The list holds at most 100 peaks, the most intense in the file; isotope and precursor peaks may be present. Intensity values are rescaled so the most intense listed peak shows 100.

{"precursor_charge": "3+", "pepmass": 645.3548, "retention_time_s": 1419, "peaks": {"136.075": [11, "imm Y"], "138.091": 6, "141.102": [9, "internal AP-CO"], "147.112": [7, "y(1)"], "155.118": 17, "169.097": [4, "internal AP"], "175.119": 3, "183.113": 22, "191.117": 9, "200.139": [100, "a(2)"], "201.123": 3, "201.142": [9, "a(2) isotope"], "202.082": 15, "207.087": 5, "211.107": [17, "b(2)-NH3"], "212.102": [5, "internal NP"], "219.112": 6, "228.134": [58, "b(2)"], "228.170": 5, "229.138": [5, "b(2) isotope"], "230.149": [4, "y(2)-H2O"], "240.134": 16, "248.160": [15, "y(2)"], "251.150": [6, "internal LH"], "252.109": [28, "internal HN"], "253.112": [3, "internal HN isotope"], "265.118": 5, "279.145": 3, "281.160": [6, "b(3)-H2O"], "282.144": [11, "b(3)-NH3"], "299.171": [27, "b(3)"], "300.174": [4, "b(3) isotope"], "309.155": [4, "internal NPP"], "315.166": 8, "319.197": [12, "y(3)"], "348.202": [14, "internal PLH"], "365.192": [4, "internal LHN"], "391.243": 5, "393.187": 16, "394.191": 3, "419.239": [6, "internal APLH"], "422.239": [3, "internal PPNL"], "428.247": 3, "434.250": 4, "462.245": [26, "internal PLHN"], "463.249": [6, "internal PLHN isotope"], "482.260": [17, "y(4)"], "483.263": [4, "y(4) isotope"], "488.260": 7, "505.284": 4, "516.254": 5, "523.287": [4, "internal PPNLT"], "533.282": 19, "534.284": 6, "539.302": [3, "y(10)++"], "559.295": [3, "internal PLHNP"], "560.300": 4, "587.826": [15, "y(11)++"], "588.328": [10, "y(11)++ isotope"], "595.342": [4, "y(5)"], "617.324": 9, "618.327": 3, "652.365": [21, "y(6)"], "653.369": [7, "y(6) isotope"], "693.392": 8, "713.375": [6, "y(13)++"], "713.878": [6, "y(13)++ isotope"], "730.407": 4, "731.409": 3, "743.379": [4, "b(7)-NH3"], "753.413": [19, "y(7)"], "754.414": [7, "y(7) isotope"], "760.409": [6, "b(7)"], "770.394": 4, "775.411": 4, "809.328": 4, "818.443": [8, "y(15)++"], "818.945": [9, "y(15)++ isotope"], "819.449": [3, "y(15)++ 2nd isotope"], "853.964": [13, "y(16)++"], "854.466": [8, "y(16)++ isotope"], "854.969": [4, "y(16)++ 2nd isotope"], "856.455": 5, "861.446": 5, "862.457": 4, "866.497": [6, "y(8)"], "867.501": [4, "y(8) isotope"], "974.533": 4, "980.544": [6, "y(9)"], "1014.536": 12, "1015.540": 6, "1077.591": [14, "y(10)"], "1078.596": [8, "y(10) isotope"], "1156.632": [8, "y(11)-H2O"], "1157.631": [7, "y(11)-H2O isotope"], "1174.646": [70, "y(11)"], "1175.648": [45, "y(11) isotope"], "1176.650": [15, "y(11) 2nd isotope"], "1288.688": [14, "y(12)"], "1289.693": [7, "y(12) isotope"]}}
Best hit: NLAPLHNPPNLTGIYATK, 99%
Intensity explained: 74% | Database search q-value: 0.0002 | Species: Coprothermobacter proteolyticus

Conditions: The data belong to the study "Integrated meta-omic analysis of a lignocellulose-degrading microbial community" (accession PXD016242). Recorded for this sample: organism: SEM1b microbial consortium (Ruminiclostridium thermocellum, Coprothermobacter proteolyticus, Methanothermobacter thermautotrophicus and others); material: cells from culture; medium: spruce cellulose medium; time: 13 h. The protease used was trypsin. Instrument and fragmentation method: Q Exactive, HCD.